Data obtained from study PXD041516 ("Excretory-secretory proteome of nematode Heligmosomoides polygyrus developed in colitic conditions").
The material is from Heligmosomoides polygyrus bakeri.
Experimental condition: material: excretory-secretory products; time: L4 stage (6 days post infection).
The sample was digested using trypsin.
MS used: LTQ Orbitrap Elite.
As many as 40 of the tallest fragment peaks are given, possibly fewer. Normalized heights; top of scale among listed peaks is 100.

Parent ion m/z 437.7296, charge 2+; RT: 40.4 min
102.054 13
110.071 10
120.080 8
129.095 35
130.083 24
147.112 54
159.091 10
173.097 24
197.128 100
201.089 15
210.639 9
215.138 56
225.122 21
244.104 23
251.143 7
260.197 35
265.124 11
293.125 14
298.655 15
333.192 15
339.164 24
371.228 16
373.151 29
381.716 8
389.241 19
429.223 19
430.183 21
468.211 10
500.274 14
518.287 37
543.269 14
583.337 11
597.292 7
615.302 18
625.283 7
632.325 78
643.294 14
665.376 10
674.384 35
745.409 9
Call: ELNEEIK (very high, 99%)
Modifications: none
Mass error: +0.3 ppm
Share of listed intensity explained: 47%
From protein: EGF-like domain-containing protein (HPBE_LOCUS12017, A0A183FUV5)
Residues: 134-140
Organism: Heligmosomoides polygyrus
Neutral mass: 873.445 Da
Peak annotations:
102.054 13 a1
110.071 10 ?
120.080 8 ?
129.095 35 ?
130.083 24 ?
147.112 54 y1
159.091 10 ?
173.097 24 ?
197.128 100 ?
201.089 15 ?
210.639 9 ?
215.138 56 a2
225.122 21 b2-H2O
244.104 23 ?
251.143 7 ?
260.197 35 y2
265.124 11 ?
293.125 14 ?
298.655 15 ?
333.192 15 ?
339.164 24 b3-H2O
371.228 16 y3-H2O
373.151 29 ?
381.716 8 ?
389.241 19 y3
429.223 19 prec-NH3²⁺
430.183 21 ?
468.211 10 b4-H2O
500.274 14 y4-H2O
518.287 37 y4
543.269 14 ?
583.337 11 ?
597.292 7 ?
615.302 18 y5-NH3
625.283 7 ?
632.325 78 y5
643.294 14 ?
665.376 10 ?
674.384 35 ?
745.409 9 y6